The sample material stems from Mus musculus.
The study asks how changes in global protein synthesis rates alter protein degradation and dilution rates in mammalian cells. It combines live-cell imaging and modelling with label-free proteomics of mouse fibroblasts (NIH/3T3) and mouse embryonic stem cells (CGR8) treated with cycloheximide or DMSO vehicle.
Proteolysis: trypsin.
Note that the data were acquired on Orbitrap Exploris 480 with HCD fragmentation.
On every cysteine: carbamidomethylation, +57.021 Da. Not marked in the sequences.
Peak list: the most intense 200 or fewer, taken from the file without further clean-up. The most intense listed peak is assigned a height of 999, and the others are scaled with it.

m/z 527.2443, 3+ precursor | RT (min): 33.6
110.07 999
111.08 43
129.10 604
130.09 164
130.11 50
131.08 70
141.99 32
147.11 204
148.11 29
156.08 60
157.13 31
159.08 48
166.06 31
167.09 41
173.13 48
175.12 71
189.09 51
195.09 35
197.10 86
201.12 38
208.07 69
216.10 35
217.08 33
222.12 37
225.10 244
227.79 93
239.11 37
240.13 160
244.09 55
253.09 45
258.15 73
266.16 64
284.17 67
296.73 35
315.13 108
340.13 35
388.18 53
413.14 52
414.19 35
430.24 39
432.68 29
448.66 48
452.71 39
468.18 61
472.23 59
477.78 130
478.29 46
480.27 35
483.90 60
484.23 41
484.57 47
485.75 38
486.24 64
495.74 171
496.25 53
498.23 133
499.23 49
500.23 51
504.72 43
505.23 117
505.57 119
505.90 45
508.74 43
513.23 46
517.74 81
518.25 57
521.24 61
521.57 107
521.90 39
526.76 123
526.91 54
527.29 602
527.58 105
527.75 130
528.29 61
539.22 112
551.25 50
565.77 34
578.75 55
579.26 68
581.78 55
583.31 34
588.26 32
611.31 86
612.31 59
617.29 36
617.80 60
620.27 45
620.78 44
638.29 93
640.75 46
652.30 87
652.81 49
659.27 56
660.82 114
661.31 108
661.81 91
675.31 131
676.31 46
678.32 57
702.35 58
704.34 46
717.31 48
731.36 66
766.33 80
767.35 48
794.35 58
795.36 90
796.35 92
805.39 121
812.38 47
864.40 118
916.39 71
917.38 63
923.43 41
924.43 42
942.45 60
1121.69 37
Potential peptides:
- SHDQAVHTYQEHK (99%)
Mods: none; Mass error: -4.1 ppm; Protein: Leukotriene A-4 hydrolase (Lta4h, P24527); Taxon: Mus musculus; Order taken from the database: Y9-E11
Labelled peaks:
ion	m/z
y1	147.11
y2	284.17
y5	704.34
y6	805.39
y7	942.45
y11++	678.32
y12+++	498.23
b2	225.10
b3	340.13
b4	468.18
b5	539.22
b6	638.29
b7++	388.18
b12++	717.31
y1-H2O	129.10
y1-NH3	130.09
y2-H2O	266.16
y7-H2O	924.43
b6-H2O	620.27
a2	197.10
p-H2O+++	521.24
p-NH3+++	521.57
internal-DQA	315.13
imm H	110.07
imm H isotope	111.08
y1-H2O isotope	130.11
y1 isotope	148.11